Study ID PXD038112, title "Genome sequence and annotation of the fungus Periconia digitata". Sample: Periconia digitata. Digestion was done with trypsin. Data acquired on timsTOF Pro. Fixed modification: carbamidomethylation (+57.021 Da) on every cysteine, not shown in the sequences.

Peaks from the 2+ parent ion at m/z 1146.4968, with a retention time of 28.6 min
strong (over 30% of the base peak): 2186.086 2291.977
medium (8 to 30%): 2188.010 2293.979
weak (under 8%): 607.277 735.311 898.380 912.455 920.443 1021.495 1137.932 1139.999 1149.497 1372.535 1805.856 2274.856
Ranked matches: {"YDDLVEYEDETPASTSQMAK": "60%"}
Neutral mass: 2290.979 Da
Fragment matches:
m/z 735.31: b6
m/z 898.38: b7
m/z 920.44: y9
m/z 1021.50: y10
m/z 1372.54: b11
m/z 2291.98: prec